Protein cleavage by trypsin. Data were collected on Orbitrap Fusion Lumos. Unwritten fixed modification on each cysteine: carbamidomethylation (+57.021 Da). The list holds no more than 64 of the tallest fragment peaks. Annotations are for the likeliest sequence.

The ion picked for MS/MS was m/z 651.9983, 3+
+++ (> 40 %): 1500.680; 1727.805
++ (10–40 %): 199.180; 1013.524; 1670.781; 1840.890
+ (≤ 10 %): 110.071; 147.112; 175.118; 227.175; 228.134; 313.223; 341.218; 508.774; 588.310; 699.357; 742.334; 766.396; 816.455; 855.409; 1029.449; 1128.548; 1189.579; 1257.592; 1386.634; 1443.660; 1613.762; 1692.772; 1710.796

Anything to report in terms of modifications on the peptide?
No modifications to list.

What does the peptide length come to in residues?
The peptide is 19 residues long.

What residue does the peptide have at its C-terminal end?
The residue is arginine (R).

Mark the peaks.
| m/z | ion |
|---|---|
| 175.118 | y1 |
| 199.180 | a2 |
| 227.175 | b2 |
| 228.134 | int LGG |
| 313.223 | a4 |
| 341.218 | b4 |
| 699.357 | y6 |
| 742.334 | y14-NH3(2+) |
| 855.409 | y17-H2O(2+) |
| 1013.524 | y9 |
| 1128.548 | y10 |
| 1257.592 | y11 |
| 1386.634 | y12 |
| 1443.660 | y13 |
| 1500.680 | y14 |
| 1613.762 | y15 |
| 1670.781 | y16 |
| 1727.805 | y17 |
| 1840.890 | y18 |

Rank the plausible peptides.
LLGGLGGEEDTGRPWGPSR
Probability correct: 99%

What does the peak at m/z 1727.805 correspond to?
m/z 1727.805 = y17; the last 17 residues (GGLGGEEDTGRPWGPSR), charge 1+.

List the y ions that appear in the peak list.
y1, y6, y9, y10, y11, y12, y13, y14, y15, y16, y17 and y18.

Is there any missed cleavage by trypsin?
None were missed.